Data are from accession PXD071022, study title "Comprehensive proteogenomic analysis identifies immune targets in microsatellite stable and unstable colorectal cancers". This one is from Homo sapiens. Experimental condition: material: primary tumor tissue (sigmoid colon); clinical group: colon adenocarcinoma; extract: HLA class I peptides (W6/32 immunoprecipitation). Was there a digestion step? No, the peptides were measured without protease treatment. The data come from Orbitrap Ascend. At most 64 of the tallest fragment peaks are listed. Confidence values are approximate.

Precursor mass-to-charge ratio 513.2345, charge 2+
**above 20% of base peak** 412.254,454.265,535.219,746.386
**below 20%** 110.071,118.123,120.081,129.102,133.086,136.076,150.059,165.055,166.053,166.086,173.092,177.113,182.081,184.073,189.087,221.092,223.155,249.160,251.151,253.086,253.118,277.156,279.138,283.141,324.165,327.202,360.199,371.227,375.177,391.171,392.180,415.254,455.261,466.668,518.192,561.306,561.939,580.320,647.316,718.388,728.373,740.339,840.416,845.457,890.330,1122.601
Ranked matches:
1. LYDVPANSM(ox)	99%
Precursor mass error: +0.9 ppm | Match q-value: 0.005 | Source protein: Mitotic checkpoint protein BUB3 (BUB3, O43684) | Protein positions: 41-49 | Neutral mass: 1024.454 Da
Assigned peaks:
y5: 535.219
imm. Y: 136.076
b3: 392.180
a2: 249.160
y5-NH3: 518.192
b2: 277.156
y2: 253.086
y2-CH4SO: 189.087
y1: 166.053